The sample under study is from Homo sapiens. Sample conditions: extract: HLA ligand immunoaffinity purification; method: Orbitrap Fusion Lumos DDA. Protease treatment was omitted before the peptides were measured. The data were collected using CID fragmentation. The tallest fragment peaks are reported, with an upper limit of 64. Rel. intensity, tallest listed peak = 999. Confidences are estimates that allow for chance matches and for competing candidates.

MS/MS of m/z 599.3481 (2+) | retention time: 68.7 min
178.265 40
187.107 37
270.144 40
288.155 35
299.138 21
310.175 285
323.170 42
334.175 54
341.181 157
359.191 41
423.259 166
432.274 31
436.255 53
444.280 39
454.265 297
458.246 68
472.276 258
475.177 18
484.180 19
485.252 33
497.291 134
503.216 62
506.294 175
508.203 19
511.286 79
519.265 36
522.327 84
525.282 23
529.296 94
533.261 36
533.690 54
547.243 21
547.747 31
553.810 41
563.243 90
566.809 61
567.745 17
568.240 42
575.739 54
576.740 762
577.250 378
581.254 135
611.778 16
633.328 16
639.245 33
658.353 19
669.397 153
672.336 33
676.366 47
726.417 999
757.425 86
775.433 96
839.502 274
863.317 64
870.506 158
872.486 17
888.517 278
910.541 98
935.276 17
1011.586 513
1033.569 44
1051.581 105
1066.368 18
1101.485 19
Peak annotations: 310.175 (y2), 423.259 (y3), 522.327 (y4), 669.397 (y5), 726.417 (y6), 839.502 (y7), 910.541 (y8), 1011.586 (y9), 506.294 (y9(2+)), 187.107 (b2), 288.155 (b3), 359.191 (b4), 472.276 (b5), 529.296 (b6), 676.366 (b7), 775.433 (b8), 888.517 (b9), 1051.581 (b10), 497.291 (y9-H2O(2+)), 270.144 (b3-H2O), 341.181 (b4-H2O), 454.265 (b5-H2O), 511.286 (b6-H2O), 658.353 (b7-H2O), 757.425 (b8-H2O), 870.506 (b9-H2O), 1033.569 (b10-H2O), 444.280 (a5)
Candidates: {"SVTALGFVLYK": "99%"}
Mods: none
Calculated mass: 1196.6805 Da
Precursor error: +0.9 ppm
Cleavages seen: 9 of 10
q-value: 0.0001
Observed mass: 1196.682 Da